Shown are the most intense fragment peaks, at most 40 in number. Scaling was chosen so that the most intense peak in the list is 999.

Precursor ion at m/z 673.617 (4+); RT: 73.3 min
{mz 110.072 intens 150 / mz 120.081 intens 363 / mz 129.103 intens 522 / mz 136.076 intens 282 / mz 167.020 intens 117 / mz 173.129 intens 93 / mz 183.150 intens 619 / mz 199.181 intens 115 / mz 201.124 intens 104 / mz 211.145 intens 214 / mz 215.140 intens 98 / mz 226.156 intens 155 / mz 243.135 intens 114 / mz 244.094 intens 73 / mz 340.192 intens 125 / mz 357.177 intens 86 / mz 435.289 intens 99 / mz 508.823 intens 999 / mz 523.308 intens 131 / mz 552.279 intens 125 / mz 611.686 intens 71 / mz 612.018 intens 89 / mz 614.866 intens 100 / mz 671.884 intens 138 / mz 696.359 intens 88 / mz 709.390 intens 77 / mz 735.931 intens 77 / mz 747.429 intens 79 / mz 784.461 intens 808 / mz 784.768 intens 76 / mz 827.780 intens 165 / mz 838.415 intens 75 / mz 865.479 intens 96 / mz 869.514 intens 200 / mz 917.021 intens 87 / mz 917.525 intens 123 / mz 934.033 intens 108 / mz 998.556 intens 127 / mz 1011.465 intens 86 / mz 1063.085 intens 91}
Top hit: PLENLEEEGLPKNPDLRIAQLRF (high, 99%)
Mods: none
Molecular formula: C120H195N33O37
Calculated monoisotopic mass: 2690.4392 Da
Explained intensity: 73%
Species: Homo sapiens
Order not fixed by the main ion series: N4-L5, P14-D15, L16-F23
Peak annotations: [(120.08, "imm. F"), (183.15, "a2"), (211.15, "b2"), (215.14, "int LE-CO"), (226.16, "int PK"), (243.14, "int LE"), (244.09, "int EN"), (340.19, "b3"), (357.18, "int LEN"), (508.82, "y8²⁺"), (523.31, "y13³⁺"), (552.28, "int PKNPD"), (614.87, "y10²⁺"), (671.88, "y11²⁺"), (696.36, "b6"), (735.93, "y12²⁺"), (784.46, "y13²⁺"), (784.77, "y20³⁺"), (827.78, "y21³⁺"), (838.42, "b15²⁺"), (865.48, "y22³⁺"), (869.51, "y15²⁺"), (934.03, "y16²⁺"), (998.56, "y17²⁺"), (1011.47, "b9"), (1063.09, "y18²⁺")]

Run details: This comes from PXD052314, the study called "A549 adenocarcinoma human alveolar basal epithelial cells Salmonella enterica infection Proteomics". The study covers Escherichia coli and Homo sapiens. Sample details: strain: A549; material: cells. The peptides were not produced by a protease digestion step. Which instrument and fragmentation? Orbitrap Exploris 480 and HCD.